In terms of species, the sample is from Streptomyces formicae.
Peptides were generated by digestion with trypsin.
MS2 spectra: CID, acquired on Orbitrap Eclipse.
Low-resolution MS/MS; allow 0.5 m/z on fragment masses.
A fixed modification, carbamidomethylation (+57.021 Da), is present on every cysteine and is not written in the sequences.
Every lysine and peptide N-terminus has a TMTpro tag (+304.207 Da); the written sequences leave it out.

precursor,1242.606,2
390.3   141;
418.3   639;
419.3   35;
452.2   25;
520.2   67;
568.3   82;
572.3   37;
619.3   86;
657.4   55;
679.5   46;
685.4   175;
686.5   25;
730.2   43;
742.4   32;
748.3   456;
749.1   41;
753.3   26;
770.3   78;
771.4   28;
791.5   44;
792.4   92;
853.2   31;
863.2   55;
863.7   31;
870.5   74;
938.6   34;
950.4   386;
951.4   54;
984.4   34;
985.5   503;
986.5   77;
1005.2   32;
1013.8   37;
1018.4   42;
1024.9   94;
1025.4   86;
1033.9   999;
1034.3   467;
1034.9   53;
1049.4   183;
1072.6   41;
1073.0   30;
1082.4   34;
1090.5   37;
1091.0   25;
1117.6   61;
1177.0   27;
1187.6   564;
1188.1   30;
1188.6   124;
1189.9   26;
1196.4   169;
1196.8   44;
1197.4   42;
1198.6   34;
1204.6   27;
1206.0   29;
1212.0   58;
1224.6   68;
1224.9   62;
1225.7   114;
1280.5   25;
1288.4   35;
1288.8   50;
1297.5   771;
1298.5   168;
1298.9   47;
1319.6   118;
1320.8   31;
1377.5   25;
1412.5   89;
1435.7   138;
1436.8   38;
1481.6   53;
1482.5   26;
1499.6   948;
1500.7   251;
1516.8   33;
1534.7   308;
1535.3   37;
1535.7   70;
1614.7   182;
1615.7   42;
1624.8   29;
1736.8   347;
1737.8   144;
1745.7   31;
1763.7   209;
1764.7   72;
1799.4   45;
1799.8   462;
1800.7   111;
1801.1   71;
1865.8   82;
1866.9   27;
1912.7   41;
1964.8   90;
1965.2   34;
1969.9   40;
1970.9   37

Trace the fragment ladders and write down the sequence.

With a charge of 2+, the precursor at m/z 1242.606 amounts to 2483.197 Da as a neutral molecule.

y series, C-terminal residue first, counted from water plus a proton (19.018):
y 520.2: +501.2 = an open gap
y 619.3: +99.1 = V
y 748.3: +129.0 = E
y 950.4: +202.1 = a gap that could be A + M, or D + S, or T + T
y 1049.4: +99.0 = V
y 1196.4: +147.0 = F
y 1297.5: +101.1 = T
y 1412.5: +115.0 = D
y 1499.6: +87.1 = S
y 1614.7: +115.1 = D
y 1799.8: +185.1 = a gap that could be A + N, or G + Q
y 1969.9: +170.1 = a gap that could be A + V, or G + L/I
End of the y ladder to MH+: 514.3 = a gap that could be L/I + P, after taking off the terminal +304.21

From a start of one proton (1.007), the b ions read from the N-terminal end:
b1 418.3: +417.3 = L/I with the terminal +304.21
b3 572.3: +154.0 = a gap that could be G + P
b4 685.4: +113.1 = L/I
b5 742.4: +57.0 = G
b6 870.5: +128.1 = Q
b7 985.5: +115.0 = D
b8 1072.6: +87.1 = S
b9 1187.6: +115.0 = D
b11 1435.7: +248.1 = a gap that could be F + T, or M(+15.99) + T
b12 1534.7: +99.0 = V
b14 1736.8: +202.1 = a gap that could be A + M, or D + S, or T + T
b15 1865.8: +129.0 = E
b16 1964.8: +99.0 = V
Delta mass, final b ion to full peptide (MH+ minus water): 501.4 = an open gap

Between the cleavages of b 418.3 and y 1969.9, by the precursor mass: 97.0 = P
Between the cleavages of b 572.3 and y 1969.9, by the precursor mass: 57.0 = G

Reading, N- to C-terminus: LPGLGQDSDTFV{202.1}EV{501.2} (unresolved stretches are given as masses). L = Leu or Ile.

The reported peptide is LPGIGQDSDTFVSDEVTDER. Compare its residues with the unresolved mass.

The gap of 202.1 is SD, calculated 202.059.
The gap of 501.2 is TDER, calculated 501.218.
Peptide mass: 2483.199 Da (calculated).

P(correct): 99%
Ion assignments:
- 1033.9: y19 2+
- 1499.6: y13
- 1297.5: y11
- 418.3: b1
- 1187.6: b9
- 985.5: b7
- 1799.8: y16
- 748.3: y6
- 950.4: y8
- 1736.8: b14
- 1534.7: b12
- 1500.7: y13 M+1
- 1049.4: y9
- 1614.7: y14
- 685.4: b4
- 1196.4: y10
- 1298.5: y11 M+1
- 1737.8: b14 M+1
- 390.3: a1
- 1435.7: b11
- 1800.7: y16 M+1
- 1024.9: y19-H2O 2+
- 1964.8: b16
- 1412.5: y12
- 619.3: y5
- 1865.8: b15
- 986.5: b7 M+1
- 870.5: b6
- 520.2: y4
- 657.4: a4
- 951.4: y8 M+1
- 1481.6: y13-H2O
- 730.2: y6-H2O
- 1615.7: y14 M+1
- 1072.6: b8
- 749.1: y6 M+1
- 1969.9: y18
- 1436.8: b11 M+1
- 572.3: b3
- 1970.9: y18 M+1
- 1516.8: b12-H2O
- 742.4: b5
- 1866.9: b15 M+1
- 1280.5: y11-NH3
- 686.5: b4 M+1